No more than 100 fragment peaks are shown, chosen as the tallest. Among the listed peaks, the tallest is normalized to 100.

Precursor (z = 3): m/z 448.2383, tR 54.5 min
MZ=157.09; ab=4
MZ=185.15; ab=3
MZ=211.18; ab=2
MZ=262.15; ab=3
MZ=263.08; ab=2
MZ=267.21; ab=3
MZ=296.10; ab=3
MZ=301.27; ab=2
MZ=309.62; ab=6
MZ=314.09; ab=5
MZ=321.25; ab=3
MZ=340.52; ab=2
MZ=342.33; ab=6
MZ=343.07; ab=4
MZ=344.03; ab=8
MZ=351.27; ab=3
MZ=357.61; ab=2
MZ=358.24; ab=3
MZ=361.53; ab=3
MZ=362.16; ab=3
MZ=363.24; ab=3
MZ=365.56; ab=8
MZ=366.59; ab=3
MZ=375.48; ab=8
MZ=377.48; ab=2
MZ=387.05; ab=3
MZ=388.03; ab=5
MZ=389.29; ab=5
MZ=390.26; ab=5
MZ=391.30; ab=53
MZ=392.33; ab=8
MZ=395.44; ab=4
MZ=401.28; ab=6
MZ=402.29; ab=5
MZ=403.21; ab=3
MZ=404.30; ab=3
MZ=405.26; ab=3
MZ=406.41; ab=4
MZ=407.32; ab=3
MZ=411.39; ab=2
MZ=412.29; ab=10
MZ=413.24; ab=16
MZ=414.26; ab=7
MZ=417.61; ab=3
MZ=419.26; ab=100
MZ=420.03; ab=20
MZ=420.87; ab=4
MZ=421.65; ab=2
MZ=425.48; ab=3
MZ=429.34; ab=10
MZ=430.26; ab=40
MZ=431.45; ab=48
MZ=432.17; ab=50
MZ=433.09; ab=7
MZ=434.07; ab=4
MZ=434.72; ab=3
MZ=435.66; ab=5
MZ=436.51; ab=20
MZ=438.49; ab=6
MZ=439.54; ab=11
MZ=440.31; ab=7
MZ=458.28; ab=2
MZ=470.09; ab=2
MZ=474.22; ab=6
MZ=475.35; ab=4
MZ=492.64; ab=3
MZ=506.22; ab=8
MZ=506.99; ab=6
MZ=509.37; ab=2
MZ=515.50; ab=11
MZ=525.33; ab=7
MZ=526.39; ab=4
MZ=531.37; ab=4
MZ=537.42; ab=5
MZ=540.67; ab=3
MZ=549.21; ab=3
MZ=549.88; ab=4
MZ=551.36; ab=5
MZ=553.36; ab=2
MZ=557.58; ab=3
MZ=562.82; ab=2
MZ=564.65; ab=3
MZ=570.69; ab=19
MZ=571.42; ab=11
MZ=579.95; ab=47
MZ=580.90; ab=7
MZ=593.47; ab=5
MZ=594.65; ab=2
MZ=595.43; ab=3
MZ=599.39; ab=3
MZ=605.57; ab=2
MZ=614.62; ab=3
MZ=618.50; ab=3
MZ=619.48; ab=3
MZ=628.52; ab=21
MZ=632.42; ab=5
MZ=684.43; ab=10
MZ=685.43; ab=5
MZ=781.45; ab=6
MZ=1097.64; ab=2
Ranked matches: {"SPEEVAHSFLVK": "98%"}
Molecular formula: C61H95N15O19
Calculated monoisotopic mass: 1341.6929 Da
Share of listed intensity explained: 28%
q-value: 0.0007
Residues whose order the peaks leave open: E4-A6, F9-L10, V11-K12
Interpreted peaks: {"b8^2": 419.26, "y10^2": 579.95, "y11^2": 628.52, "y10-H2O^2": 570.69, "y9^2": 515.50, "y4": 506.22, "y6^2": 365.56, "b3": 314.09, "y5": 593.47, "b2": 185.15, "b10": 1097.64, "y5 M+1": 594.65}

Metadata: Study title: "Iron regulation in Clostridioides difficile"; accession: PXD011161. Species: Clostridioides difficile 050-P50-2011. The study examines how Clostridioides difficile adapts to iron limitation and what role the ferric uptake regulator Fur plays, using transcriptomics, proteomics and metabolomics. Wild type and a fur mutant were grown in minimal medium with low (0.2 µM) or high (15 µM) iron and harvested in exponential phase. Sample conditions: material: cells (cytoplasmic proteome); genotype: wild type; treatment: high iron; dose: 15 µM iron; time: exponential growth phase; medium: Clostridium difficile minimal medium (CDMM). The proteins were cleaved with trypsin. The spectra come from LTQ Orbitrap Elite, and fragmentation was by CID. Fragment masses are of low resolution, good to about 0.5 m/z.